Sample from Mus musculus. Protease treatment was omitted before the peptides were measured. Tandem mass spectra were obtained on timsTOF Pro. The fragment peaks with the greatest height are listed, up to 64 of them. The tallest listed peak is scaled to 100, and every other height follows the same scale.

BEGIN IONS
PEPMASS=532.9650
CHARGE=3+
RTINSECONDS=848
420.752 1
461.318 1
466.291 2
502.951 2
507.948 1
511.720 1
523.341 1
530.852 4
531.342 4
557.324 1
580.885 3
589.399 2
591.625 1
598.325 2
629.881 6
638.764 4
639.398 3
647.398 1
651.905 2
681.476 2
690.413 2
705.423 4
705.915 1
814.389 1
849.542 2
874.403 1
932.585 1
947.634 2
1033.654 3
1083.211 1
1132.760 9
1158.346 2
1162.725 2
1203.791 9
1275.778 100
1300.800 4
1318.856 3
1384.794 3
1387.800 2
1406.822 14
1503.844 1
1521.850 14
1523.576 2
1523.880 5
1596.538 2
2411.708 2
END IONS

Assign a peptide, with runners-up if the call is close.
[+42.0106]-AVKRPVRVLVDMDG
Probability correct: 99%

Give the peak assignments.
[(1384.794, "y12"), (849.542, "b7"), (531.342, "b9^2+ +VL"), (580.885, "b10^2+ +V"), (1275.778, "b11 +D"), (1406.822, "b12 +M"), (1521.850, "b13 +D"), (466.291, "b8-17^2+"), (629.881, "b11-17^2+"), (1503.844, "b13-18")]

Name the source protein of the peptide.
5'(3')-deoxyribonucleotidase, cytosolic type (Nt5c, Q9JM14), residues 2 to 15.

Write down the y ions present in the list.
y12.

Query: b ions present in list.
b7, b9, b10, b11, b12 and b13.

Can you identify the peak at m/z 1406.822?
The peak at m/z 1406.822 is the ion b12, which here means the first 12 residues (AVKRPVRVLVDM), charge 1+.